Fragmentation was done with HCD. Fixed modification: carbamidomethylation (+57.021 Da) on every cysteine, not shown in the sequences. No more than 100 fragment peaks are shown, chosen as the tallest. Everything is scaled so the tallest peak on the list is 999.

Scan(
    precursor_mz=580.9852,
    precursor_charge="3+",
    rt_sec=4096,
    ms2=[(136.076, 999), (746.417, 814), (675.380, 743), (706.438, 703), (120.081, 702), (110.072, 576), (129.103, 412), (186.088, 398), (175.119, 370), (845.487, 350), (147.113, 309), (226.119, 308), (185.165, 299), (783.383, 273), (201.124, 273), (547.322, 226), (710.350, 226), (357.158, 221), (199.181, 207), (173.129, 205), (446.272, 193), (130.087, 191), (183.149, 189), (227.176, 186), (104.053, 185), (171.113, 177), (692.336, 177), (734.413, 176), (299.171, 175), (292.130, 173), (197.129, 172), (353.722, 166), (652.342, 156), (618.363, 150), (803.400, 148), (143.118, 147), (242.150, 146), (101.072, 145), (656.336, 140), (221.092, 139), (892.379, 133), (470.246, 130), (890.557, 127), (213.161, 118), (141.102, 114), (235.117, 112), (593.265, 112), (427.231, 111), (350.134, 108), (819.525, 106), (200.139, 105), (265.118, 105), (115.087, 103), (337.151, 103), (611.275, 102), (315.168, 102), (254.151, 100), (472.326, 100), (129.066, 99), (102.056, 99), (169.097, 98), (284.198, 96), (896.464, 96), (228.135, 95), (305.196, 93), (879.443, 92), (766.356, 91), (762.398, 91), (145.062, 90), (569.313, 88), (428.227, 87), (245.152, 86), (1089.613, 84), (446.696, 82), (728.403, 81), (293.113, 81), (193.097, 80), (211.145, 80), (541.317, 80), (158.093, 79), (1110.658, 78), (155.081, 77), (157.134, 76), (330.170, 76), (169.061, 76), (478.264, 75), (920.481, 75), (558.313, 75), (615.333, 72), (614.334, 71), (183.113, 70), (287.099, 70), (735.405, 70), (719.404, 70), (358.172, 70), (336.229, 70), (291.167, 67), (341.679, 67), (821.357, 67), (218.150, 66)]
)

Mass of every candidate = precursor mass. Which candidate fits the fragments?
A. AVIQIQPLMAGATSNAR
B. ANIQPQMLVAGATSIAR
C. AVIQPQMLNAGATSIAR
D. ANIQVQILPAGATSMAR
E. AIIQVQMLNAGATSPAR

ANIQPQMLVAGATSIAR, listed as B.

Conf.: 0.99
Interpreted peaks: 101.072 -> immonium Q | 104.053 -> immonium M | 158.093 -> a2 | 169.061 -> b2-NH3 | 175.119 -> y1 | 186.088 -> b2 | 228.135 -> internal VAG | 284.198 -> internal LVA | 299.171 -> b3 | 357.158 -> internal PQM | 427.231 -> b4 | 446.272 -> y4 | 470.246 -> internal PQML | 547.322 -> y5 | 569.313 -> internal PQMLV | 618.363 -> y6 | 652.342 -> b6 | 675.380 -> y7 | 728.403 -> y8-H2O | 746.417 -> y8 | 766.356 -> b7-NH3 | 783.383 -> b7 | 845.487 -> y9 | 879.443 -> b8-NH3 | 896.464 -> b8 | 1089.613 -> y11